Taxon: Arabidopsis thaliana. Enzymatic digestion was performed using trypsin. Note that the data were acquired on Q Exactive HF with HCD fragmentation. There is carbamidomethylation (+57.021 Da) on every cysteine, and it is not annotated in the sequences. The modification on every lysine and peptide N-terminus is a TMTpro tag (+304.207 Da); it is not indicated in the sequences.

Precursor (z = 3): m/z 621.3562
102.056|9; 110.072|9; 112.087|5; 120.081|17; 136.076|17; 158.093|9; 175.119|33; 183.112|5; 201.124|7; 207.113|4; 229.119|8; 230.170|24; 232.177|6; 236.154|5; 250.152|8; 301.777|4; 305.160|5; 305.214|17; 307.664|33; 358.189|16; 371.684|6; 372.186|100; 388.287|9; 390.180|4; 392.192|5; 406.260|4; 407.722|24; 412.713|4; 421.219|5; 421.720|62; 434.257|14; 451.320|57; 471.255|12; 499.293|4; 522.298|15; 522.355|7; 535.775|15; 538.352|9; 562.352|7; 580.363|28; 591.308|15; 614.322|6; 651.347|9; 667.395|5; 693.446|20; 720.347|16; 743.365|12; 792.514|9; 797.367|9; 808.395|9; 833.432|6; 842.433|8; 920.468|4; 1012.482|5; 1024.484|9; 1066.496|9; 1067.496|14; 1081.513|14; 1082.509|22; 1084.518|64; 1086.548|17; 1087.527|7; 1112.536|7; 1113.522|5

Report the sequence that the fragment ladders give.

Since the precursor at m/z 621.3562 has charge 3+, its neutral mass is 1861.047 Da.

We read the y series from the C-terminus, starting from water plus a proton (19.018):
y1 451.320: +432.302 = K(+304.21)
y2 580.363: +129.043 = E
y3 693.446: +113.083 = L/I
y4 792.514: +99.068 = V
Mass difference, last y ion to MH+: 1069.54 = a gap that this step does not resolve

b series, N-terminal residue first, counted from a proton (1.007):
b2 499.293: +498.286 = a gap that may be G + H, after taking off the terminal +304.21 (this step gives no order)
b3 614.322: +115.029 = D
b4 743.365: +129.043 = E
b5 842.433: +99.068 = V

The complement of y 792.514 lies 228.11 from b 842.433: a gap that may be D + L/I, or E + V (this step gives no order)

Sequence with mass gaps: <498.286>DEV<228.11>VLEK. Mass does not tell L from I, so L stands for either.

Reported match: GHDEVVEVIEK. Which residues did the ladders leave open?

The gap of 498.286 is (+304.21)-GH, calculated 498.288.
The gap of 228.11 is VE, calculated 228.111.
Whole peptide: calculated 1861.044 Da, measured 1861.047.

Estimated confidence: near certain, 99%
Fragment annotation:
372.19 b4^2+
421.72 b5^2+
451.32 y1
307.66 b3^2+
580.36 y2
693.45 y3
305.21 whole tag
535.78 b7^2+
471.26 b6^2+
743.37 b4
792.51 y4
110.07 immonium H
102.06 immonium E
842.43 b5
229.12 internal EV
250.15 b2^2+
562.35 y2-H2O
201.12 internal EV-CO
614.32 b3
499.29 b2
412.71 b5-H2O^2+